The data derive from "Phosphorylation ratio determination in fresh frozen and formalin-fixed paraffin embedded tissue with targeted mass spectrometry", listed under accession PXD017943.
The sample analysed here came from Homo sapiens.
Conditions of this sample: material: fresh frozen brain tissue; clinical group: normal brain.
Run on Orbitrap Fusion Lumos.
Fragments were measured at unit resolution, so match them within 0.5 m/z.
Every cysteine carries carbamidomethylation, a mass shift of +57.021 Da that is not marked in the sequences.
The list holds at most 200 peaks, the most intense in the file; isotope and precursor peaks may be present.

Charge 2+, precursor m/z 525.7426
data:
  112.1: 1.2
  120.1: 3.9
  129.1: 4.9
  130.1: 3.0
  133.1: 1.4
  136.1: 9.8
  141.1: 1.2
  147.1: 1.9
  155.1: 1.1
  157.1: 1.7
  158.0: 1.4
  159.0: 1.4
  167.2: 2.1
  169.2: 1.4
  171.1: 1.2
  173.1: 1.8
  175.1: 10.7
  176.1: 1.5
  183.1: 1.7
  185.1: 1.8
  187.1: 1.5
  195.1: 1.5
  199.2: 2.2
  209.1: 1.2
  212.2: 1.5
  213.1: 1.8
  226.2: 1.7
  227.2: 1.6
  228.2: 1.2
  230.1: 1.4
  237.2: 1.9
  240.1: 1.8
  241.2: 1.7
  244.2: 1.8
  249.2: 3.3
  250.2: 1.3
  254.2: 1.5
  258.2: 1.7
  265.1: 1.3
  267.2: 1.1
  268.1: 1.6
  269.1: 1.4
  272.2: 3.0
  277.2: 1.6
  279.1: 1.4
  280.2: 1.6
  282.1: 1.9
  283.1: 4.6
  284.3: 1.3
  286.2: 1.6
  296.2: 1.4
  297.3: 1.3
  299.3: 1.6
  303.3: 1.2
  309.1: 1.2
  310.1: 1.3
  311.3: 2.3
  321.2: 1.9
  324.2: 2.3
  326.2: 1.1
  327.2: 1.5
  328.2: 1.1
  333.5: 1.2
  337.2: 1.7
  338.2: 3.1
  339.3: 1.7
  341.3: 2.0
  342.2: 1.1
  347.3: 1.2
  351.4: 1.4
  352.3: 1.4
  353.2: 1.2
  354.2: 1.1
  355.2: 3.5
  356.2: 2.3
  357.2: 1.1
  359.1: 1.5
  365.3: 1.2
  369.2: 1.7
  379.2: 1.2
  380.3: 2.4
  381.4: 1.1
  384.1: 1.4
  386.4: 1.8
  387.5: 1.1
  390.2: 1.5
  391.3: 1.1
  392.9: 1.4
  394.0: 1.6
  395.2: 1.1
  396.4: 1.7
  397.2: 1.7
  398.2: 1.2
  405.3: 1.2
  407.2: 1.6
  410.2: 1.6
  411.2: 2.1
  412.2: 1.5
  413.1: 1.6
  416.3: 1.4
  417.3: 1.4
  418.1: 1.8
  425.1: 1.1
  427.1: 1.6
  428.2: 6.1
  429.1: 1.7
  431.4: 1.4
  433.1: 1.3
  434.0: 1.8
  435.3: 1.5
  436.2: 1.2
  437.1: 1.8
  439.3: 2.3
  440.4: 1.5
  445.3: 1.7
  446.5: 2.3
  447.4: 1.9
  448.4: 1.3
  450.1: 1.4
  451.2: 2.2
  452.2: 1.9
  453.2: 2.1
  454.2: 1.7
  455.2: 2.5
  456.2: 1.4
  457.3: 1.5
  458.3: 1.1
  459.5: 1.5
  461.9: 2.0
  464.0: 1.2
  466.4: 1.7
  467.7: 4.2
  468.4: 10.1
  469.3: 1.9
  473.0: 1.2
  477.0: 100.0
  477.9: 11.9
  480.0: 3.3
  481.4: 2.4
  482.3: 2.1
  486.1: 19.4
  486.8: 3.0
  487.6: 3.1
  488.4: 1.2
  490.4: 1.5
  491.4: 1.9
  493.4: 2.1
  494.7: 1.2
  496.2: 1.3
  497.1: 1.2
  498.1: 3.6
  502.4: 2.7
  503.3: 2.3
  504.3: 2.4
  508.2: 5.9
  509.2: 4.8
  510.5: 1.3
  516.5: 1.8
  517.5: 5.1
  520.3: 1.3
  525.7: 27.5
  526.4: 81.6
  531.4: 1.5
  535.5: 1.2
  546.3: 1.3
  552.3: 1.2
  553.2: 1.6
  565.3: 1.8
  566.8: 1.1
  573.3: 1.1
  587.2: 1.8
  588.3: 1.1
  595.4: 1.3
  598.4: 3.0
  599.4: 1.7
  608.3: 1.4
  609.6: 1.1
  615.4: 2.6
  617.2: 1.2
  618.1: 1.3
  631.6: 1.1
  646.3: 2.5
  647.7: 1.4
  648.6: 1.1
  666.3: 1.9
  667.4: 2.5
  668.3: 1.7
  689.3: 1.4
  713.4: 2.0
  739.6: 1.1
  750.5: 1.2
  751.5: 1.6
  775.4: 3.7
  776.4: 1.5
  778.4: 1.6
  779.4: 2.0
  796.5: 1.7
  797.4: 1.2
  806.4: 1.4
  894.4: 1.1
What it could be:
1. RES[Phospho]FLYR | 0.75
Neutral mass: 1049.471 Da
Assigned peaks: y1 at 175.1, y2 at 338.2, y3 at 451.2, y4 at 598.4, b3 at 453.2, b5 at 713.4, y5-H3PO4 at 667.4, b3-H3PO4 at 355.2, b4-H3PO4 at 502.4, b5-H3PO4 at 615.4, a1 at 129.1, precursor-H3PO4^2 at 477.0, Imm-F at 120.1, Imm-Y at 136.1